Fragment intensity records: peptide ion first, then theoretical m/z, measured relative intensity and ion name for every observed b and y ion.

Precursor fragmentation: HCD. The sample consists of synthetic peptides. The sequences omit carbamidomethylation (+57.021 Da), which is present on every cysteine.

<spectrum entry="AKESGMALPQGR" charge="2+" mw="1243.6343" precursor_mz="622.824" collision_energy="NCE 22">
<mz>457.2518 1045.5095 788.3971 916.4669 200.1394 641.3729 570.3358 829.4349 604.2759 675.3130 329.1819 587.3058 772.4134 416.2140 473.2354 1013.5084 232.1404 523.2584 175.1190</mz>
<i>999 751 617 487 461 406 302 286 243 228 214 180 136 108 69 40 40 34 21</i>
<annotation>"y4" "y10" "b8" "y9" "b2" "y6" "y5" "y8" "b6" "b7" "b3" "y11²⁺" "y7" "b4" "b5" "b10" "y2" "y10²⁺" "y1"</annotation>
</spectrum>

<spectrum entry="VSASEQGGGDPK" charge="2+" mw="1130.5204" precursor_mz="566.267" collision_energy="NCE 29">
<mz>244.1656 874.3901 945.4272 530.2569 1032.4592 187.1077 888.3694 658.3155 787.3581 147.1128 516.7333 473.2354 602.2780</mz>
<i>999 396 352 333 320 307 268 237 196 153 147 131 55</i>
<annotation>"y2" "y9" "y10" "y6" "y11" "b2" "b10" "y7" "y8" "y1" "y11²⁺" "y5" "b6"</annotation>
</spectrum>

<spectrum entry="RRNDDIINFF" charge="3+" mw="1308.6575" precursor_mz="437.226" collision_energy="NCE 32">
<mz>329.1568 499.2623 385.6988 166.0863 442.2408 271.6433 657.3063 572.7965 542.2794</mz>
<i>999 705 349 291 261 154 43 32 23</i>
<annotation>"b5²⁺" "b8²⁺" "b6²⁺" "y1" "b7²⁺" "b4²⁺" "b5" "b9²⁺" "b4"</annotation>
</spectrum>

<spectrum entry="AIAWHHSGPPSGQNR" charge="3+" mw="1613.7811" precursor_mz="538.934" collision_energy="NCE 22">
<mz>715.8372 680.3187 378.1934 587.2791 658.3267 185.1284 479.2381 860.4162 430.7117 518.7496 755.3795 561.2739 450.2201 256.1656 812.4009 899.4330 772.3793 1036.4918 527.7645 406.7041 571.2805 474.2419</mz>
<i>999 203 157 151 132 124 82 70 54 44 37 34 31 29 24 21 14 13 12 10 9 7</i>
<annotation>"y13²⁺" "y12²⁺" "y7²⁺" "y11²⁺" "y6" "b2" "b9²⁺" "b8" "b8²⁺" "y10²⁺" "y7" "y5" "y9²⁺" "b3" "y8" "y9" "y14²⁺" "y10" "b10²⁺" "y8²⁺" "b11²⁺" "y4"</annotation>
</spectrum>

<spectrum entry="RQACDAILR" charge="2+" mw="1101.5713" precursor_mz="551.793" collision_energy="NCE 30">
<mz>472.3242 175.1190 631.2617 815.3829 928.4669 946.4775 702.2988 818.4189 288.2030 351.6530 747.3818 464.7371 587.3511</mz>
<i>999 992 961 535 480 385 353 199 75 38 31 31 31</i>
<annotation>"y4" "y1" "b5" "b7" "b8" "y8" "b6" "y7" "y2" "b6²⁺" "y6" "b8²⁺" "y5"</annotation>
</spectrum>

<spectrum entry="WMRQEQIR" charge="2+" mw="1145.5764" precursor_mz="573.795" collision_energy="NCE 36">
<mz>175.1190 673.3628 859.3879 731.3293 416.2616 545.3042 972.4720 415.2356 474.2282 480.7558 288.2030 366.1683 318.1271 602.2867 430.1976</mz>
<i>999 533 491 387 309 214 190 162 160 121 91 57 35 34 32</i>
<annotation>"y1" "y5" "b6" "b5" "y3" "y4" "b7" "y6²⁺" "b3" "y7²⁺" "y2" "b5²⁺" "b2" "b4" "b6²⁺"</annotation>
</spectrum>